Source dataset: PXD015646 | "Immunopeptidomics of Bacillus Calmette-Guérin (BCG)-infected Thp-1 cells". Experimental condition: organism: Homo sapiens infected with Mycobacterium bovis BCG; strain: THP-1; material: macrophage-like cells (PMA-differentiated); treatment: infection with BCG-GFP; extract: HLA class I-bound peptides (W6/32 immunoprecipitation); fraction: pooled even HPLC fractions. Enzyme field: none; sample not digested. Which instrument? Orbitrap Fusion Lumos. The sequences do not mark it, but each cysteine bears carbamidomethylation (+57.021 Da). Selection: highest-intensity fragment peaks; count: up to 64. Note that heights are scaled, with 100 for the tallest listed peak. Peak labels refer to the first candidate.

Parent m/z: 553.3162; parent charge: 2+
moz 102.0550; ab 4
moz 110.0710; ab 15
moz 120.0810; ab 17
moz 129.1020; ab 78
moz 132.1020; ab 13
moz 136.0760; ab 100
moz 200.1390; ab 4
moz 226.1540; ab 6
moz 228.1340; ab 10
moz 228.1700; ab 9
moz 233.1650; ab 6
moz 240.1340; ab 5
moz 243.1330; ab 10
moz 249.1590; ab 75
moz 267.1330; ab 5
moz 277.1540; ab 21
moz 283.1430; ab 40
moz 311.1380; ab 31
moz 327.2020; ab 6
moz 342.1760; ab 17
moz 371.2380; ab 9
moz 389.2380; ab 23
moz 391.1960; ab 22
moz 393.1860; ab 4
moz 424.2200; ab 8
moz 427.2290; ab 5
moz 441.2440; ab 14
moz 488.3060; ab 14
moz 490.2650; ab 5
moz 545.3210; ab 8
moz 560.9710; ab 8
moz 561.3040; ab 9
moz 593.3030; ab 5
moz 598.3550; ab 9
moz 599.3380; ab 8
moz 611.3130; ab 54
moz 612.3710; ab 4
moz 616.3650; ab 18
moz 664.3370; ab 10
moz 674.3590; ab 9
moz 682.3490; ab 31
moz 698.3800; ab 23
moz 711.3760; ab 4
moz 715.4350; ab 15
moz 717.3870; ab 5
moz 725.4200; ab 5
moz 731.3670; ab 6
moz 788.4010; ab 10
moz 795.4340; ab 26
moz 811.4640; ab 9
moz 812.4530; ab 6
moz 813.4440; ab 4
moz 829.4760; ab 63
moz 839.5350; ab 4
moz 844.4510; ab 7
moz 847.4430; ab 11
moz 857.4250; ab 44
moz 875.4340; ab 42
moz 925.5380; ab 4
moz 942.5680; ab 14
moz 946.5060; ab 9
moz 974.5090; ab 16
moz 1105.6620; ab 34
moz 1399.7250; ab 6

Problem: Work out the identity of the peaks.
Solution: 132.10 is y(1) +L; 389.24 is y(3) +KE; 488.31 is y(4) +V; 616.37 is y(5) +Q; 715.44 is y(6) +V; 829.48 is y(7) +N; 942.57 is y(8) +L; 277.15 is b(2) +YL; 391.20 is b(3) +N; 490.27 is b(4) +V; 717.39 is b(6) +QV; 243.13 is y(2)-H2O; 598.36 is y(5)-H2O; 599.34 is y(5)-NH3; 811.46 is y(7)-H2O; 812.45 is y(7)-NH3; 925.54 is y(8)-NH3; 249.16 is a(2); 327.20 is internal LNV; 342.18 is internal NVQ; 441.24 is internal NVQV; 102.06 is imm(E); 136.08 is imm(Y)

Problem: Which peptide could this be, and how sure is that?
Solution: YLNVQVKEL [0.99]

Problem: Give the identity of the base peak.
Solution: At m/z 136.0760 the ion is imm(Y), which denotes the immonium ion of tyrosine.

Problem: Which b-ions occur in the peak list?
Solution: b2, b3, b4 and b6.

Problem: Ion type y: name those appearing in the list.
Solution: y1, y3, y4, y5, y6, y7 and y8.